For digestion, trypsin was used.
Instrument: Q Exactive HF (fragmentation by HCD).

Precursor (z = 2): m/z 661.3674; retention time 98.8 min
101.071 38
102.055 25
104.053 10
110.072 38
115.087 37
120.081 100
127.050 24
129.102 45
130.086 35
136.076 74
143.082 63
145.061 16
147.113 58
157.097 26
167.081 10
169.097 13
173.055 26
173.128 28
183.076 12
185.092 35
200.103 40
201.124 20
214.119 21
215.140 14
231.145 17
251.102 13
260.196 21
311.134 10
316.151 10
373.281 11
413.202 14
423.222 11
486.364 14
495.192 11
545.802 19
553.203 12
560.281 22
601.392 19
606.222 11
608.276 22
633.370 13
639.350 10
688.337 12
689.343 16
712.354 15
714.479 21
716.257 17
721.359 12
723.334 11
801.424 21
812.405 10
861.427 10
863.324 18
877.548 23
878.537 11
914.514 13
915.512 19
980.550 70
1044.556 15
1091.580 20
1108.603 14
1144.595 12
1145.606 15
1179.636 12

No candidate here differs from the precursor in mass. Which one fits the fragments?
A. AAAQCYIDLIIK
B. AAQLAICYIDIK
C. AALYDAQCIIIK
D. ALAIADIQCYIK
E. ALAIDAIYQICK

Candidate A. Looking at matched b and y ions, we get 12 for A, 4 for B, 6 for C, 2 for D and 1 for E.

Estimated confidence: 99%
Marked peaks: imm Q (101.071), a2 (115.087), y1-H2O (129.102), y1-NH3 (130.086), imm Y (136.076), b2 (143.082), y1 (147.113), b3 (214.119), y2 (260.196), y3 (373.281), y4 (486.364), int. CYID (495.192), y9-H2O++ (545.802), y5 (601.392), y6 (714.479), y7 (877.548), y8 (980.550), y9-NH3 (1091.580), y9 (1108.603), y10 (1179.636)
Likely also present: GDSPSIDYTELLQHFEK/3 at m/z 660.32, with b2 (173.055), y3 (423.222), y4 (560.281), y5 (688.337), y6 (801.424), y7 (914.514), y9 (1144.595)